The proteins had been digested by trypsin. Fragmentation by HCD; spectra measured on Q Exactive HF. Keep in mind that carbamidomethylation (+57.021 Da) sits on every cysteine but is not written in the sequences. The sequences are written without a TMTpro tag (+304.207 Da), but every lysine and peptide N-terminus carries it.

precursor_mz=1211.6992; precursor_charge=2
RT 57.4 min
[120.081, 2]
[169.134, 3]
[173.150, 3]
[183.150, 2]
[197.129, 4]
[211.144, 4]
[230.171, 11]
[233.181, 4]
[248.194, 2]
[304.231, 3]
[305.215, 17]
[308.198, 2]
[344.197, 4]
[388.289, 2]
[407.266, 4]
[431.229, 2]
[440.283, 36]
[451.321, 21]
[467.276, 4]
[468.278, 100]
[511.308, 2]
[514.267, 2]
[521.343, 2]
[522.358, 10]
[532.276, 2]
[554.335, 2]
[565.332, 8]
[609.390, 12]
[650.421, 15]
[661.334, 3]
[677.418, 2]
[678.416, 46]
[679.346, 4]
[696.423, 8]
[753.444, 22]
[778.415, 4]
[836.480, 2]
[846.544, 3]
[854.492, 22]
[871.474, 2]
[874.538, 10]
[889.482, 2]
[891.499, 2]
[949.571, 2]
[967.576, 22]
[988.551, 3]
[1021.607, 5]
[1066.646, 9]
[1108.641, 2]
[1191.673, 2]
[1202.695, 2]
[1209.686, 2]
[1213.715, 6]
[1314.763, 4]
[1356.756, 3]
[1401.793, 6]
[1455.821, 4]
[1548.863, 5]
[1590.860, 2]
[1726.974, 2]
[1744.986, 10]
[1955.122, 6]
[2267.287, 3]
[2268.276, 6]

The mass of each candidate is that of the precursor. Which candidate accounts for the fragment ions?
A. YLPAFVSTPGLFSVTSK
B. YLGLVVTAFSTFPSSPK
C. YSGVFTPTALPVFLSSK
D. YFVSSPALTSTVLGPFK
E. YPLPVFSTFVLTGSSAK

E, sequence YPLPVFSTFVLTGSSAK. b and y ions matched: 5 for A, 4 for B, 3 for C, 3 for D and 24 for E.

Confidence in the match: firm, 99%
Peak assignments: b1 at 468.278 | b3 at 678.416 | a1 at 440.283 | y7 at 967.576 | y5 at 753.444 | y6 at 854.492 | y1 at 451.321 | cleaved tag at 305.215 | a3 at 650.421 | y3 at 609.390 | y2 at 522.358 | y14 at 1744.986 | b5 at 874.538 | y8 at 1066.646 | b2 at 565.332 | y4 at 696.423 | y16 at 1955.122 | y11 at 1401.793 | y9 at 1213.715 | y12 at 1548.863 | b6 at 1021.607 | internal PV at 197.129 | internal PVF at 344.197 | y10 at 1314.763 | b10 at 1455.821 | internal PVFSTF at 679.346 | internal PL at 211.144 | internal PLPV at 407.266 | a5 at 846.544 | internal PV-CO at 169.134 | b9 at 1356.756 | internal PVFS at 431.229 | internal PL-CO at 183.150 | internal PLPVF at 554.335 | b7 at 1108.641 | b8-H2O at 1191.673 | imm(F) at 120.081 | b13 at 1726.974 | precursor-H2O^2 at 1202.695 | internal PVFST at 532.276 | internal PLP at 308.198 | y7-H2O at 949.571 | y6-H2O at 836.480 | b8 at 1209.686